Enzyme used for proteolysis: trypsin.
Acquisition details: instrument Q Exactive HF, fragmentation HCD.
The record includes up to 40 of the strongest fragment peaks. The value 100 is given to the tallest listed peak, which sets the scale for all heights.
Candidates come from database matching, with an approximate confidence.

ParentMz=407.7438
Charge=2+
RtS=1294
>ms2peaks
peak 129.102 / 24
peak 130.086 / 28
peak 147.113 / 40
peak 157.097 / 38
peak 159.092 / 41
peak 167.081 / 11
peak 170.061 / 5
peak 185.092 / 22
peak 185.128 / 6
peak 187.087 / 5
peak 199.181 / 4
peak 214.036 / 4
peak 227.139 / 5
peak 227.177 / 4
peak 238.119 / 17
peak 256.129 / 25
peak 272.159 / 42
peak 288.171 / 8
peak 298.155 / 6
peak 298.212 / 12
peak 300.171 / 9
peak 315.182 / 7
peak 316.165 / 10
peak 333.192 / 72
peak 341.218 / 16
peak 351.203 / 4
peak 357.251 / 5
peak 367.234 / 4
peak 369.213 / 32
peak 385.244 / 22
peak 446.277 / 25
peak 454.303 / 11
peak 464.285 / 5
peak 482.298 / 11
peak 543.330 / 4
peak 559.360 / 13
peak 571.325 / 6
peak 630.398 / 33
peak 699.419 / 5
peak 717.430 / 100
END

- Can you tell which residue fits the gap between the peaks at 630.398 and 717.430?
  gap=87.032; residue=serine (S); residue mass=87.032

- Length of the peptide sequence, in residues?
  Residues: 7.

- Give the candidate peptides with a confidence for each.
  1) PSALLWK (99%)

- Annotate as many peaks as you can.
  {"y1-18": 129.102, "y1-17": 130.086, "y1": 147.113, "a2": 157.097, "Imm-W": 159.092, "b2-18": 167.081, "b2": 185.092, "internal AL": 185.128, "internal LL-28": 199.181, "internal LL": 227.177, "b3-18": 238.119, "b3": 256.129, "internal SAL": 272.159, "internal ALL": 298.212, "internal LW": 300.171, "y2-18": 315.182, "y2-17": 316.165, "y2": 333.192, "a4": 341.218, "b4-18": 351.203, "b4": 369.213, "internal SALL": 385.244, "y3": 446.277, "a5": 454.303, "b5-18": 464.285, "b5": 482.298, "y4": 559.360, "y5": 630.398, "y6-18": 699.419, "y6": 717.430}